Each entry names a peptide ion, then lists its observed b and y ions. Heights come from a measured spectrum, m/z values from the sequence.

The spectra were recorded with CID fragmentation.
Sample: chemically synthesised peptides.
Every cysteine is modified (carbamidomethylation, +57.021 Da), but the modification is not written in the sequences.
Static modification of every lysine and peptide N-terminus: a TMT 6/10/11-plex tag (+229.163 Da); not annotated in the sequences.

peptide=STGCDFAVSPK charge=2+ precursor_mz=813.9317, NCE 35
317.2022=5 <b1>
376.2757=32 <y1>
418.2499=5 <b2>
473.3285=88 <y2>
475.2714=2 <b3>
560.3605=68 <y3>
635.3020=7 <b4>
659.4290=22 <y4>
730.4661=15 <y5>
750.3290=100 <b5>
877.5345=70 <y6>
897.3974=18 <b6>
968.4345=38 <b7>
992.5614=6 <y7>
1067.5029=70 <b8>
1152.5920=3 <y8>
1154.5349=58 <b9>
1209.6135=8 <y9>
1251.5876=3 <b10>
1310.6613=11 <y10>

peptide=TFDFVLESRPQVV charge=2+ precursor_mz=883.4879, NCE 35
331.2179=7 <b1>
343.2032=4 <y6++>
442.2660=5 <y4>
478.2863=6 <b2>
593.3132=99 <b3>
598.3671=24 <y5>
662.8586=26 <b9++>
685.3992=71 <y6>
711.3849=2 <b10++>
718.3826=2 <y12++>
740.3817=22 <b4>
775.4142=19 <b11++>
814.4418=12 <y7>
824.9484=32 <b12++>
839.4501=36 <b5>
927.5258=22 <y8>
952.5341=23 <b6>
1026.5942=15 <y9>
1081.5768=48 <b7>
1168.6088=6 <b8>
1173.6626=100 <y10>
1288.6896=11 <y11>
1324.7098=7 <b9>
1435.7579=14 <y12>

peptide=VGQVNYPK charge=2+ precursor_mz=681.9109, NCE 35
329.2386=18 <b1>
375.7210=1 <y4++>
376.2757=26 <y1>
386.2601=10 <b2>
473.3285=100 <y2>
489.2845=3 <y6++>
514.3187=30 <b3>
517.7952=4 <y7++>
613.3871=31 <b4>
636.3918=28 <y3>
727.4300=43 <b5>
750.4348=35 <y4>
849.5032=26 <y5>
890.4933=61 <b6>
977.5618=7 <y6>
987.5461=7 <b7>
1034.5833=47 <y7>

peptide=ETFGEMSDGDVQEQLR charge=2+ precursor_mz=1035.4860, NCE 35
359.2128=9 <b1>
416.2616=9 <y3>
460.2605=9 <b2>
545.3042=3 <y4>
607.3289=10 <b3>
664.3503=9 <b4>
673.3628=5 <y5>
772.4312=82 <y6>
793.3929=33 <b5>
887.4581=3 <y7>
924.4334=17 <b6>
944.4796=100 <y8>
1011.4655=7 <b7>
1059.5065=6 <y9>
1126.4924=83 <b8>
1146.5386=15 <y10>
1183.5139=3 <b9>
1277.5791=21 <y11>
1298.5408=55 <b10>
1397.6093=8 <b11>
1406.6216=4 <y12>
1463.6431=14 <y13>
1525.6678=5 <b12>
1610.7115=8 <y14>
1654.7104=6 <b13>
1711.7592=11 <y15>
1782.7689=3 <b14>
1895.8530=4 <b15>

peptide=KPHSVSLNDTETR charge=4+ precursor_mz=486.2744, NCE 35
175.1190=2 <y1>
253.6321=2 <y4++>
274.5181=5 <b3+++>
276.1666=19 <y2>
294.2177=6 <b1++>
303.5288=17 <b4+++>
311.1456=2 <y5++>
336.5516=42 <b5+++>
342.7441=2 <b2++>
365.5623=40 <b6+++>
368.1670=7 <y6++>
403.2570=17 <b7+++>
405.2092=23 <y3>
411.2735=28 <b3++>
420.2056=4 <y11+++>
424.7090=8 <y7++>
441.2713=100 <b8+++>
452.5565=1 <y12+++>
454.7896=18 <b4++>
468.2251=15 <y8++>
504.3238=52 <b5++>
506.2569=31 <y4>
513.2961=30 <b10+++>
517.7593=1 <y9++>
547.8398=30 <b6++>
556.3104=17 <b11+++>
561.2753=1 <y10++>
587.4281=1 <b1>
589.9929=6 <b12+++>
604.3818=44 <b7++>
621.2839=30 <y5>
629.8047=1 <y11++>
661.4033=17 <b8++>
718.9167=20 <b9++>
735.3268=40 <y6>
769.4406=2 <b10++>
848.4108=4 <y7>
935.4429=14 <y8>

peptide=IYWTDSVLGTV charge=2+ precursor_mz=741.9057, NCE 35
276.1554=16 <y3>
343.2543=11 <b1>
389.2395=26 <y4>
506.3176=16 <b2>
690.3668=11 <y7>
692.3969=32 <b3>
791.4146=5 <y8>
908.4716=11 <b5>
977.4938=11 <y9>
995.5035=11 <b6>
1094.5720=100 <b7>
1207.6560=74 <b8>
1264.6775=16 <b9>

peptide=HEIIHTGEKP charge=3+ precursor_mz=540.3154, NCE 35
305.1815=2 <b3++>
361.7236=2 <b4++>
367.2291=3 <b1>
430.2530=31 <b5++>
449.2532=17 <y6++>
473.3285=14 <y2>
480.7769=10 <b6++>
496.2717=100 <b2>
505.7953=2 <y7++>
509.2876=3 <b7++>
562.3373=5 <y8++>
573.8089=10 <b8++>
602.3711=5 <y3>
609.3558=21 <b3>
659.3926=28 <y4>
722.4398=55 <b4>
760.4402=29 <y5>
859.4988=3 <b5>
897.4991=2 <y6>